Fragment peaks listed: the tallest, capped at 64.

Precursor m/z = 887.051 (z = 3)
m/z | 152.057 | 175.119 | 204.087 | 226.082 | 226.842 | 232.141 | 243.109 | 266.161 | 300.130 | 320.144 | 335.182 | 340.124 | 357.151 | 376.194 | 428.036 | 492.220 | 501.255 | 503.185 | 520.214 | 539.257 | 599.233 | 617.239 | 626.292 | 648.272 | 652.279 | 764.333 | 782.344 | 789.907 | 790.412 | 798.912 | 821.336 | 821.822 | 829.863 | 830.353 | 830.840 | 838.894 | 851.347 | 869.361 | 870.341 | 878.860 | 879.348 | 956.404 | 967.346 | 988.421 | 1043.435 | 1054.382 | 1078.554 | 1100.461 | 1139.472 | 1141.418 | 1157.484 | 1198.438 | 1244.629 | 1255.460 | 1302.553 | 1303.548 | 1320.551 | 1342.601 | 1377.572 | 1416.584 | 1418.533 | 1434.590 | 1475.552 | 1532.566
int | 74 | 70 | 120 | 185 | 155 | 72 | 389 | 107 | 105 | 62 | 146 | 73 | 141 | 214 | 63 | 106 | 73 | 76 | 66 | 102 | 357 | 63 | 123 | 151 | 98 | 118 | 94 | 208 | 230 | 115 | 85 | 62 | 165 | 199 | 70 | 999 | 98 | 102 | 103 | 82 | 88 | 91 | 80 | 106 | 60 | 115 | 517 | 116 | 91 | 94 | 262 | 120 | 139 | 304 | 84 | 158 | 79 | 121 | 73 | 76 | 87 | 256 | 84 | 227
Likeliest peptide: KDEPTQSSDPGSQPNSEEQAGGEER
Estimated probability: 60%
Observed mass: 2658.131 Da
Ion assignments:
175.119  y1
988.421  b9
1302.553  y12

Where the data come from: Source organism: Escherichia coli. Recorded for this sample: material: cells. enzyme=trypsin. Tandem mass spectra were obtained by HCD.